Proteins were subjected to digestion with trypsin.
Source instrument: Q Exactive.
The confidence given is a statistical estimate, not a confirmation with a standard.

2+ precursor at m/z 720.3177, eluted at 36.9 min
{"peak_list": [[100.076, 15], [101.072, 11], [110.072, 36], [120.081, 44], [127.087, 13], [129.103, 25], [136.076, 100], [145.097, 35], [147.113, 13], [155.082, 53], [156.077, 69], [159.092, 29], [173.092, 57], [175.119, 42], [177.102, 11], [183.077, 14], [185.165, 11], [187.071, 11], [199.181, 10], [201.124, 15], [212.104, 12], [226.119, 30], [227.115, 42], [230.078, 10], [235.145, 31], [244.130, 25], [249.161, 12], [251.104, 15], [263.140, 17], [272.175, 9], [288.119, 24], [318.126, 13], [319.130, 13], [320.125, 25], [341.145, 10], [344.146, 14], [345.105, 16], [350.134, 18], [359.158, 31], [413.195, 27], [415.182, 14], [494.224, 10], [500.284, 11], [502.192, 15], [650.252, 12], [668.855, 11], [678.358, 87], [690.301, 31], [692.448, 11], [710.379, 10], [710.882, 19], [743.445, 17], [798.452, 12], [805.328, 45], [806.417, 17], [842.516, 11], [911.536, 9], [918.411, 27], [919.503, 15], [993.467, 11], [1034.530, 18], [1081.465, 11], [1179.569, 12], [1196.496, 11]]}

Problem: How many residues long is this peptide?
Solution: 13 residues long.

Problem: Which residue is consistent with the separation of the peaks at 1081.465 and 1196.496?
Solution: The difference is 115.031, which corresponds to aspartate (D), residue mass 115.027.

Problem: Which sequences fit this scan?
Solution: ATADYIDGGYWAH
Assignment confidence: 99%

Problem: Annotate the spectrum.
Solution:
m/z 110.072: imm H
m/z 136.076: imm Y
m/z 145.097: a2
m/z 155.082: b2-H2O
m/z 156.077: y1
m/z 159.092: imm W
m/z 173.092: b2
m/z 187.071: AD internal
m/z 226.119: b3-H2O
m/z 227.115: y2
m/z 230.078: DGG internal
m/z 244.130: b3
m/z 288.119: TAD internal
m/z 341.145: b4-H2O
m/z 350.134: ADY internal
m/z 359.158: b4
m/z 413.195: y3
m/z 690.301: y6
m/z 805.328: y7
m/z 918.411: y8
m/z 1081.465: y9
m/z 1196.496: y10

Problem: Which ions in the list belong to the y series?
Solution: y1, y2, y3, y6, y7, y8, y9 and y10.